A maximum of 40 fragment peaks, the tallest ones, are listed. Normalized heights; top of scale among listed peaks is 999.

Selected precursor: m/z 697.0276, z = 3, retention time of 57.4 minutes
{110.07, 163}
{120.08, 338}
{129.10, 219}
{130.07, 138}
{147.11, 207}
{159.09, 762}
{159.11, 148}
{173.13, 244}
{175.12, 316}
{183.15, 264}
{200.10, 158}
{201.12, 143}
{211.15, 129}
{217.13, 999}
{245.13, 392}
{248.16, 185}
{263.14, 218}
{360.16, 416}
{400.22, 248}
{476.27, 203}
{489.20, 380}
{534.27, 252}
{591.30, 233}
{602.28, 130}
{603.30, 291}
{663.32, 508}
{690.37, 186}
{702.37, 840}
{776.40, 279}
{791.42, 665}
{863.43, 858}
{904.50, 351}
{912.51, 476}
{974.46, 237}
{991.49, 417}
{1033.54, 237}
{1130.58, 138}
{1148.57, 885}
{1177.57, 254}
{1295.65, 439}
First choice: LSHHQVPIWQSIEIMDR (high, 99%)
Precursor mass error: +1.7 ppm
Bond coverage: 11 of 16
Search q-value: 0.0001
Residues the ladder does not order: L1-S2, H3-Q5, I14-D16
Assignments: 863.43: y7 | 702.37: b6 | 159.09: immonium W | 663.32: y5 | 912.51: b8 | 991.49: y8 | 360.16: int. IMD | 175.12: y1 | 603.30: b5 | 776.40: y6 | 183.15: int. PI-CO | 1177.57: y9 | 534.27: y4 | 400.22: b7++ | 173.13: a2 | 974.46: y8-NH3 | 110.07: immonium H | 201.12: b2 | 211.15: int. PI

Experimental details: Source organism: Saccharomyces cerevisiae. Recorded for this sample: material: mitochondria; method: Orbitrap Exploris 480, DDA positive mode. Proteolysis: trypsin.